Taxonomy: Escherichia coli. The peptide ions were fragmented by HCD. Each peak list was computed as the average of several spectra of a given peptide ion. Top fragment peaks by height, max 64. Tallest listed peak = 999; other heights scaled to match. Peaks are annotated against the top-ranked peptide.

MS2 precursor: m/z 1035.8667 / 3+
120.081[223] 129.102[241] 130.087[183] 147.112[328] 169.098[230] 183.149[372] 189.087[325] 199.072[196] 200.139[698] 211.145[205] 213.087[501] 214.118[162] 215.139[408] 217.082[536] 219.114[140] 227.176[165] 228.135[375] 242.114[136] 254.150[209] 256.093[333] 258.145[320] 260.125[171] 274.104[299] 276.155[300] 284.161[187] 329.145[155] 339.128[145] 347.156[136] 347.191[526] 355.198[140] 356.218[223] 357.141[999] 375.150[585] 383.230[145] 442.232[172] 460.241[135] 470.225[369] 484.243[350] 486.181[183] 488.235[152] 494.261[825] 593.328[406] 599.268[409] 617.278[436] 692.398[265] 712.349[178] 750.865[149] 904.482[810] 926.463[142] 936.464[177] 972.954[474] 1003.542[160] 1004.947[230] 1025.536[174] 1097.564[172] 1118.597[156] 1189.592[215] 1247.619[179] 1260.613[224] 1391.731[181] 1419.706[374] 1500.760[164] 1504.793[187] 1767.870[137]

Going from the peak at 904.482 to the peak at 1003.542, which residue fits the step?
Here the gap is 99.060, a match for valine (V) with its residue mass of 99.068.

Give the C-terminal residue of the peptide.
K = lysine.

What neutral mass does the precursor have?
3104.578 Da, which is the difference m/z − 1.00728 multiplied by 3.

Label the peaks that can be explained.
147.112: y1, 276.155: y2, 347.191: y3, 494.261: y4, 593.328: y5, 692.398: y6, 904.482: y8, 1003.542: y9, 1247.619: y11, 217.082: b2, 274.104: b3, 375.150: b4, 488.235: b5, 936.464: b9, 1419.706: b14, 129.102: y1-H2O, 130.087: y1-NH3, 258.145: y2-H2O, 199.072: b2-H2O, 256.093: b3-H2O, 357.141: b4-H2O, 470.225: b5-H2O, 189.087: a2, 347.156: a4, 460.241: a5, 169.098: int(AP), 183.149: int(PL-CO), 200.139: int(NI-CO), 211.145: int(PL), 213.087: int(PD), 214.118: int(VN), 215.139: int(TI), 219.114: int(FA), 227.176: int(II), 228.135: int(NI), 242.114: int(TGT-H2O), 260.125: int(TGT), 355.198: int(PLSG), 484.243: int(PLSGE), 120.081: F immonium

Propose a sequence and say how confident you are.
DTGTIEIIAPLSGEIVNIEDVPDVVFAEK plus a sodium ion in place of a proton (+21.982 Da), site not determined
Reliability: 99%